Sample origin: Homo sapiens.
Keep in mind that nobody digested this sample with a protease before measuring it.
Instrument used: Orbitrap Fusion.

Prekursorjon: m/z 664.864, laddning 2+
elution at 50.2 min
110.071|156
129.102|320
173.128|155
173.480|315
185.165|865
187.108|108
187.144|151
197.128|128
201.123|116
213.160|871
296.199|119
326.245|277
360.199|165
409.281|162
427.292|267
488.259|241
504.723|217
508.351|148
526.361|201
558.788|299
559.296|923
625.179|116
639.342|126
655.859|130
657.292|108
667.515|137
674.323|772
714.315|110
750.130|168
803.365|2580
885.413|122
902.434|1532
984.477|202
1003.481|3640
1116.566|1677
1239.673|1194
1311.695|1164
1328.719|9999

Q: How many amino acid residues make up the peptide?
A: Number of residues: 12.

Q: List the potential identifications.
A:
- VLITVEDAQNRA 99%

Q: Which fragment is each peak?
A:
parent	1328.719
y9	1003.481
y7	803.365
y10	1116.566
y8	902.434
b11	1239.673
y5	559.296
b2	213.160
a2	185.165
y6	674.323
y10 2+	558.788
b3	326.245
b4	427.292
y4	488.259
b5	526.361
y3	360.199
b4-H2O	409.281
int(TV-CO)	173.128
b5-H2O	508.351
parent-H2O 2+	655.859
y8-NH3	885.413
int(TV)	201.123
y6-NH3	657.292

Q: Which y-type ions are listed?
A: y3, y4, y5, y6, y7, y8, y9 and y10.

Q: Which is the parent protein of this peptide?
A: KH domain-containing RNA-binding protein QKI (QKI, Q96PU8), residues 153 to 164.

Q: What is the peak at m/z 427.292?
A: The signal at m/z 427.292 is annotated b4: the first 4 residues (VLIT), charge 1+.